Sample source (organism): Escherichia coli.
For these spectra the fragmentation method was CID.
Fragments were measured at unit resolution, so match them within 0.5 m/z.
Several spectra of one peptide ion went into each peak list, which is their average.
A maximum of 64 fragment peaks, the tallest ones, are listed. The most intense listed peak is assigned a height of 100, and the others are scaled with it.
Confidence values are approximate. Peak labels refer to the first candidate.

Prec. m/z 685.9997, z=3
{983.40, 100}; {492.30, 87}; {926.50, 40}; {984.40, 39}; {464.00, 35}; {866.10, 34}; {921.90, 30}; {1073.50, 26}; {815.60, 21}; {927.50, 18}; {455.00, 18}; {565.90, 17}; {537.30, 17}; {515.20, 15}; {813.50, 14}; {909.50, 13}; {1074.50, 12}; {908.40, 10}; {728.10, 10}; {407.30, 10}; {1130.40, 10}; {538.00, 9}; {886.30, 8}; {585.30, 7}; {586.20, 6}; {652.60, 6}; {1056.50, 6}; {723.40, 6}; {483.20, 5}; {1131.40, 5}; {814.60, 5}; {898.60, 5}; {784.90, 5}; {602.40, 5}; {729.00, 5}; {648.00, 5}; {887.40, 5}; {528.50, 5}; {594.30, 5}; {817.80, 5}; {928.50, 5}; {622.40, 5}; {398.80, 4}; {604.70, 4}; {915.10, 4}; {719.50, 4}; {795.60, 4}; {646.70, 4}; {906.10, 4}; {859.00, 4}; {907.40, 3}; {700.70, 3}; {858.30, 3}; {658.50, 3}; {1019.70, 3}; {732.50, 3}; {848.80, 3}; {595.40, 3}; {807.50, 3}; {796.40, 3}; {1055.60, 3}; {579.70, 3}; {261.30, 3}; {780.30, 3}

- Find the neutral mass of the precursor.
  2054.977 Da, where the mass equals 3 times (m/z − 1.00728).

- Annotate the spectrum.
  594.30 is y_5, 886.30 is y_7 +YE, 983.40 is y_8 +P, 492.30 is y_8++, 1130.40 is y_9 +F, 565.90 is y_9++, 622.40 is y_10++ +L, 728.10 is y_12++ +PN, 784.90 is y_13++ +N, 858.30 is y_14++ +F, 915.10 is y_15++ +I, 602.40 is b_5, 813.50 is b_7 +PN, 407.30 is b_7++, 926.50 is b_8 +L, 464.00 is b_8++, 1073.50 is b_9 +F, 537.30 is b_9++, 585.30 is b_5-NH3, 908.40 is b_8-H2O, 909.50 is b_8-NH3, 455.00 is b_8-H2O++, 1056.50 is b_9-NH3, 814.60 is b_7 13C, 887.40 is y_7 13C, 927.50 is b_8 13C, 984.40 is y_8 13C, 1074.50 is b_9 13C, 1131.40 is y_9 13C

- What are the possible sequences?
  QVIFNPNLFPYENM(+15.99)EGK (99%)

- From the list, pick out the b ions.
  b5, b7, b8 and b9.

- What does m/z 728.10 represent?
  The m/z 728.10 peak is y_12++, meaning the last 12 residues (PNLFPYENMEGK), charge 2+.